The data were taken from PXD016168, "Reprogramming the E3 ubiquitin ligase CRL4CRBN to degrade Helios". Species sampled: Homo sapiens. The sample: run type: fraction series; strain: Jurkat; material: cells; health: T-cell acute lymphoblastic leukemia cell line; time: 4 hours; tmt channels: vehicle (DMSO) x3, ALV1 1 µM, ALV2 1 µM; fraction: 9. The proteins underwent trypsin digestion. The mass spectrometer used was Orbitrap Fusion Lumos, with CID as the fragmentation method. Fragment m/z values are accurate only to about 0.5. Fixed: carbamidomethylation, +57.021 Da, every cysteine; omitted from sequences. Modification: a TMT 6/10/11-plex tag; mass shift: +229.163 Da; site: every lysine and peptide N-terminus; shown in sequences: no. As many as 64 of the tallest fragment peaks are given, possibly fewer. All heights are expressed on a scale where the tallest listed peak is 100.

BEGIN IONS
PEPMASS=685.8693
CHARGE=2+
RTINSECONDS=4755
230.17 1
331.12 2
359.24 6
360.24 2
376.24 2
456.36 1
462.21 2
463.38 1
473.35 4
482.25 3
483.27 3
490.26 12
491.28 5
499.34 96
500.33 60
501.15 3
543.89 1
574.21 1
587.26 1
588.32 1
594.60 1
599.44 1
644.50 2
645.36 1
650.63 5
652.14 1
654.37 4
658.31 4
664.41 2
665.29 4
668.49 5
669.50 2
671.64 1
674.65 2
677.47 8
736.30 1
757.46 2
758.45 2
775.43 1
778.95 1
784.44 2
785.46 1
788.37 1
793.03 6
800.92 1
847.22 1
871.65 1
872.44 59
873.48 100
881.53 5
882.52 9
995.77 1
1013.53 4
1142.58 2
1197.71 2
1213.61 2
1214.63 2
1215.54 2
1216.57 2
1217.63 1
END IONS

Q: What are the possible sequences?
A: EMPGLDPNLR
Chance of being right: 0.99
Other contenders: none found

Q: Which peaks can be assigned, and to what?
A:
b1 359.24
b1 13C 360.24
a2 462.21
y4-NH3 482.25
b2 490.26
b2 13C 491.28
y4 499.34
b5 757.46
b6 872.44
y8 881.53

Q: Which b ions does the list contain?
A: b1, b2, b5 and b6.

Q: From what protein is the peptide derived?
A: S1 RNA-binding domain-containing protein 1 (SRBD1, Q8N5C6), residues 644 to 653.